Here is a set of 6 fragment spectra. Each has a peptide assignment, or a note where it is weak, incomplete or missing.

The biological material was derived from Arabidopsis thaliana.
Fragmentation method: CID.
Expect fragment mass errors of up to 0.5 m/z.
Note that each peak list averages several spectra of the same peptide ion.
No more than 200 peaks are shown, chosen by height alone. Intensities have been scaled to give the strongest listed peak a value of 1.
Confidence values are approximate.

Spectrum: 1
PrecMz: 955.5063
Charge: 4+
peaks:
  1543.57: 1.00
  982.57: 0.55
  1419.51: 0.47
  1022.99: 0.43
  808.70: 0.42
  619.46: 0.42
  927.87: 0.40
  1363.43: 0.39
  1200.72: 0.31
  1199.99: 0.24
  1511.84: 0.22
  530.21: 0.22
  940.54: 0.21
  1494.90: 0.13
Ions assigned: 982.57 y5, 1511.84 y10, 1022.99 y15++, 808.70 b13++, 1419.51 b24++, 1543.57 b26++, 619.46 y2-H2O, 1199.99 y18-H2O++ or y18-NH3++, 1494.90 y10-NH3 or y24++
Shortlist:
1. [iTRAQ8plex]-LAEVIGDDSQAVIC[Carbamidomethyl]ATGFRPGFDIFTPWK[iTRAQ8plex] - 60%

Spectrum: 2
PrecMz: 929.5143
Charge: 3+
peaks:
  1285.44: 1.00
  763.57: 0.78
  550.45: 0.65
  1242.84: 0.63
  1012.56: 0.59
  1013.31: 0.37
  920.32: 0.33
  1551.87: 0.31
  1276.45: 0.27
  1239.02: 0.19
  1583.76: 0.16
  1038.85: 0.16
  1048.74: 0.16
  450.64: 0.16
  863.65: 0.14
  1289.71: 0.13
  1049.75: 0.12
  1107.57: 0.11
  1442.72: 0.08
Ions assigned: 550.45 y2, 763.57 y4, 1012.56 b16++, 1442.72 b11-H2O
Shortlist:
1. [iTRAQ8plex]-SSLPVELTEAETEYAVNVVK[iTRAQ8plex] - 60%

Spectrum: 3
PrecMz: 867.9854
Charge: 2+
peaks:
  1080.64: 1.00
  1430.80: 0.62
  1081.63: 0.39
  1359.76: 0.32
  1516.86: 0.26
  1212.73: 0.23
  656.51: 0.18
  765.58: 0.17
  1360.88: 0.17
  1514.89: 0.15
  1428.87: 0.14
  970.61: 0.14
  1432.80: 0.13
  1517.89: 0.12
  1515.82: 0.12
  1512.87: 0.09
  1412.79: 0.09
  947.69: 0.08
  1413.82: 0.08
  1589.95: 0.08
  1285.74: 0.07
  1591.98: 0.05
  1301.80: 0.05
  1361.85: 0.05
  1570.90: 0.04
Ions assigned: 970.61 y6, 1212.73 y9, 1359.76 y10, 765.58 b5, 1080.64 b8, 947.69 b7-H2O, 1081.63 b8 isotope, 1360.88 y10 isotope
Shortlist:
1. [iTRAQ8plex]-AFGGQSLDFGK[iTRAQ8plex] - 90%
Modified residues: an iTRAQ 8-plex tag on the N-terminus and an iTRAQ 8-plex tag on K11 | Order taken from the database: G3-Q5, S6-D8, F9-K11

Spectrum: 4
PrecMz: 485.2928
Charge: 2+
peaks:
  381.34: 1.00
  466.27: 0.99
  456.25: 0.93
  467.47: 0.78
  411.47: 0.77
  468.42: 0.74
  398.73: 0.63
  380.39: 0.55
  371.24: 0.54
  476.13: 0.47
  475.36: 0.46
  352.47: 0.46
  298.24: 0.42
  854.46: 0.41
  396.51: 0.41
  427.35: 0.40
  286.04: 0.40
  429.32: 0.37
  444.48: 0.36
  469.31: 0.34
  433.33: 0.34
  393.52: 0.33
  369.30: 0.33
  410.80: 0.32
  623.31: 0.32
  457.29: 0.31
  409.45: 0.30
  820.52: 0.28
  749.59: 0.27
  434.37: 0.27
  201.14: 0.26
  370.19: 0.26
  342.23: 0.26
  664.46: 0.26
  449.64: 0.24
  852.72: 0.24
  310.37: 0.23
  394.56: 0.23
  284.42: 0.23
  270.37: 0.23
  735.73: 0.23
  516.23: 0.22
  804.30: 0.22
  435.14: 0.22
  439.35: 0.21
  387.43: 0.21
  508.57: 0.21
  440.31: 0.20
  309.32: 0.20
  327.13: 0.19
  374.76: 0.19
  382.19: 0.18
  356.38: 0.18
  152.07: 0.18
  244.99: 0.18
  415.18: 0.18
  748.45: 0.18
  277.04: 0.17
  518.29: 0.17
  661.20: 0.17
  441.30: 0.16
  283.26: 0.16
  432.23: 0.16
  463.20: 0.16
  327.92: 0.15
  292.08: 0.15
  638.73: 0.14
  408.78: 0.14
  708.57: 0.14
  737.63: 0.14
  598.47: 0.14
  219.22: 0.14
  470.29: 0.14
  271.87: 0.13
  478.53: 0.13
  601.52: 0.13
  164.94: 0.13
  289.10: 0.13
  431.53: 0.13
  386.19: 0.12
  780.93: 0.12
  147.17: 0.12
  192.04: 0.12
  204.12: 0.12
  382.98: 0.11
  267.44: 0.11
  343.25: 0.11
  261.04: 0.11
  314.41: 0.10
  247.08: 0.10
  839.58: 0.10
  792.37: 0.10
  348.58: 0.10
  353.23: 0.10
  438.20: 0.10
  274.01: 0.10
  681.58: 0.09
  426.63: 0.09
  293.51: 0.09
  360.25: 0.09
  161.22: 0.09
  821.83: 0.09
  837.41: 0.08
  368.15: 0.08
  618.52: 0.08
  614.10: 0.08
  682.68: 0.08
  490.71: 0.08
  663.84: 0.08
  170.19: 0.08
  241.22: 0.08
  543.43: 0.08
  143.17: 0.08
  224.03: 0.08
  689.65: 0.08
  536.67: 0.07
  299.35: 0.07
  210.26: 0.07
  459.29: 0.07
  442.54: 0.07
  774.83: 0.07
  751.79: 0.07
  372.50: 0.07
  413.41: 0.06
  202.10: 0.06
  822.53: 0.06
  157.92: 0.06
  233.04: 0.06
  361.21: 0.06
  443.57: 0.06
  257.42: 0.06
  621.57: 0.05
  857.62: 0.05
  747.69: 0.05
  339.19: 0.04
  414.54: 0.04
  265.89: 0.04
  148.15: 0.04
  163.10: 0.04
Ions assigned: 369.30 y3, 466.27 y4, 433.33 b2, 601.52 b4, 854.46 b6, 415.18 b2-H2O, 476.13 precursor-H2O++
Shortlist:
1. [iTRAQ8plex]-GAAPPRP - 90%
Modified residues: an iTRAQ 8-plex tag on the N-terminus | Order taken from the database: G1-A2, P5-R6

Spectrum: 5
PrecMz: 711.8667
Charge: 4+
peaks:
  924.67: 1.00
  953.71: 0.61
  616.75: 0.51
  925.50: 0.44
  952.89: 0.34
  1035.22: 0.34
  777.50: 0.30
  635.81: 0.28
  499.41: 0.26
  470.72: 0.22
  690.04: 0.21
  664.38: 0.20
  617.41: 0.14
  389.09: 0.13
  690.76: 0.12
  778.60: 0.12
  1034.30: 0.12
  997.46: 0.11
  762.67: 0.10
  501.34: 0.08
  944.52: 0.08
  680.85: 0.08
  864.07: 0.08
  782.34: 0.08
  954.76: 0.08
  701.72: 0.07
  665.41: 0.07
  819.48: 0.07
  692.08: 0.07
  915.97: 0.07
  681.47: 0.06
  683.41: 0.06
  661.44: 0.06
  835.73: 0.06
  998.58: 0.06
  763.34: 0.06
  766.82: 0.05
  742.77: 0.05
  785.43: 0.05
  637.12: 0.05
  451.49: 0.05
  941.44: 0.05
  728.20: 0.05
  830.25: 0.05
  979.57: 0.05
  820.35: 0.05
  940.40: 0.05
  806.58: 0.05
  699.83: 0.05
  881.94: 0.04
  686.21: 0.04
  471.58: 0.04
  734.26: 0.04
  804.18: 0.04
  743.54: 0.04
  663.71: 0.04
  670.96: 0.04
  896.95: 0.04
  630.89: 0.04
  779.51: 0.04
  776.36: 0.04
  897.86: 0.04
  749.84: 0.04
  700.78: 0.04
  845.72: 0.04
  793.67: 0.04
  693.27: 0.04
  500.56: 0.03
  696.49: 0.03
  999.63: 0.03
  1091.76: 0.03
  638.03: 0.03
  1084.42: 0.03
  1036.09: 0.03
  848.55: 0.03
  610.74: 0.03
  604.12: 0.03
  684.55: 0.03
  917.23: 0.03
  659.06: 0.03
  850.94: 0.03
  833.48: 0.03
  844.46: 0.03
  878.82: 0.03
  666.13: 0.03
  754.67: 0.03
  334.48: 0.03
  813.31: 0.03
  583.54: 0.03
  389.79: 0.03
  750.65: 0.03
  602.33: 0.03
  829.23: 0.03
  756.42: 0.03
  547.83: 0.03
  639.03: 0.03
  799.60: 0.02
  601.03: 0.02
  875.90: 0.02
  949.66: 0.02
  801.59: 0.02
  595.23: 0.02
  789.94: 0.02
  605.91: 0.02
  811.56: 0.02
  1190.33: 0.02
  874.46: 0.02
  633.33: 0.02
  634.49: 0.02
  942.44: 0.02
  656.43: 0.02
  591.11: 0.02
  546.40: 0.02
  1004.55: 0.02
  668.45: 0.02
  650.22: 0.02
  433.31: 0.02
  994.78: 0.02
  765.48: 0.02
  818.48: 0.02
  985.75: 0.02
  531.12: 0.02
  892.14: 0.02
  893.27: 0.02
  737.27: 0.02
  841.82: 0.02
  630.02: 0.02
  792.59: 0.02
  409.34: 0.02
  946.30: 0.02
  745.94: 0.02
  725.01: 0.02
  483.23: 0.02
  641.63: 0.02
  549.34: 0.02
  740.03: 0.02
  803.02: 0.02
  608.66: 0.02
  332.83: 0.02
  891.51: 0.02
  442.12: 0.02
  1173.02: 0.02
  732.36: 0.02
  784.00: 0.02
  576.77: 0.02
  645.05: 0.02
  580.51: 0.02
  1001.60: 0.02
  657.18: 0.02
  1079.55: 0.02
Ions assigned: 680.85 y10++, 762.67 y11++, 924.67 y14++, 616.75 y14+++, 952.89 y15++, 635.81 y15+++, 1034.30 y16++, 690.04 y16+++, 501.34 b2, 664.38 b3, 777.50 b4, 470.72 b5++, 997.46 b6, 499.41 b6++, 665.41 b3 isotope, 778.60 b4 isotope, 998.58 b6 isotope
Shortlist:
1. [iTRAQ8plex]-PVYIYGPLNYNPVEEWFFHR - 90%
Modified residues: an iTRAQ 8-plex tag on the N-terminus | Order taken from the database: P1-V2, P7-N9, N11-R20

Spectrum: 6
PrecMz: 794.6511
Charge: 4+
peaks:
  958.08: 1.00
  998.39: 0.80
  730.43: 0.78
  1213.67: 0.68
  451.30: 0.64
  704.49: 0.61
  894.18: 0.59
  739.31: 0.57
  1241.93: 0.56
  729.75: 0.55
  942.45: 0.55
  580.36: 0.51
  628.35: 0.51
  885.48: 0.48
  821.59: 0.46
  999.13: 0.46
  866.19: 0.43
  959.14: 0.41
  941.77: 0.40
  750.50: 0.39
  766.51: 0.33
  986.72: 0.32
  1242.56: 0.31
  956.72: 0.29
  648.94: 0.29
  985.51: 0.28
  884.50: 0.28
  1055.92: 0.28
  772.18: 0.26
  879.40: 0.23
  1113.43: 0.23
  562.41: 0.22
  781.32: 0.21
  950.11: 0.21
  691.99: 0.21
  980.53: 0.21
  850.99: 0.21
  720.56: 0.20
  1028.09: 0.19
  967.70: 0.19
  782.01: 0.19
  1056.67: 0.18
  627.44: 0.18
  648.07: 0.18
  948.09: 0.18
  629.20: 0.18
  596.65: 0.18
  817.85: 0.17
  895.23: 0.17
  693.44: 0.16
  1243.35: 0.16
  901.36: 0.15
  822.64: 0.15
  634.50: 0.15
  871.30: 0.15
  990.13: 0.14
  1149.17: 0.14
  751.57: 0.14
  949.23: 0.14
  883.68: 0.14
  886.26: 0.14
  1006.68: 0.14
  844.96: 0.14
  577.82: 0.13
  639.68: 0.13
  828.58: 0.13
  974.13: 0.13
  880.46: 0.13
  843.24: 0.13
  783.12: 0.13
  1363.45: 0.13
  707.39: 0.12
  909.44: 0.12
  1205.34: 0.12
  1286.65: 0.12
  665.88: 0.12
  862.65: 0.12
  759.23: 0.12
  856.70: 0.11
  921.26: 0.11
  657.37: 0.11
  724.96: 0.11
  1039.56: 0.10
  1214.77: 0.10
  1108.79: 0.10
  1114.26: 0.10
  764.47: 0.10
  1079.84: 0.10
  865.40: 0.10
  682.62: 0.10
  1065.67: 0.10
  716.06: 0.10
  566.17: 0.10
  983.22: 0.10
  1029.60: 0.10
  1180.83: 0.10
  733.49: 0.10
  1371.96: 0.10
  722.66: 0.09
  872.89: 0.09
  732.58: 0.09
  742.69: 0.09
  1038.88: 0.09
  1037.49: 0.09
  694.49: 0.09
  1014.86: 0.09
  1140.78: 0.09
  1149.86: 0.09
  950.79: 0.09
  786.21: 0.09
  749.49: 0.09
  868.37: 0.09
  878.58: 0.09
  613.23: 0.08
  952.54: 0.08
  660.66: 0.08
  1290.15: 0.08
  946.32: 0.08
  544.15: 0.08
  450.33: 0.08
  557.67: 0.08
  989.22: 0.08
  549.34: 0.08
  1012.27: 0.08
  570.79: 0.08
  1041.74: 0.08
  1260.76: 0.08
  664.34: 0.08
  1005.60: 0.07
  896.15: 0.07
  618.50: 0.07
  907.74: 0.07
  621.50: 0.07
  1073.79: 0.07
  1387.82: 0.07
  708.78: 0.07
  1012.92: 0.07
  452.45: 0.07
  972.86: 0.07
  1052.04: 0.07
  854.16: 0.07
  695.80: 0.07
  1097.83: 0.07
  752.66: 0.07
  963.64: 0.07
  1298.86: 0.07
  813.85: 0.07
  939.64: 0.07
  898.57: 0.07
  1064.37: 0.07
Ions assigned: 451.30 y1, 580.36 y2, 693.44 y3, 750.50 y4, 879.40 y5, 1065.67 y7, 884.50 b6, 704.49 b10++, 821.59 b12++, 942.45 b14++, 998.39 b15++, 1149.17 b18++, 1213.67 b19++, 1241.93 b20++, 1298.86 b21++, 1113.43 b17++ or b8-NH3, 452.45 y1 isotope, 694.49 y3 isotope, 751.57 y4 isotope, 880.46 y5 isotope
Shortlist:
1. [iTRAQ8plex]-NLGHTGDMNYYAQLIDDAEGLEK[iTRAQ8plex] - 99%
Modified residues: an iTRAQ 8-plex tag on the N-terminus and an iTRAQ 8-plex tag on K23 | Order taken from the database: N1-G6, D7-Y10, Y11-A12, Q13-L14, D17-A18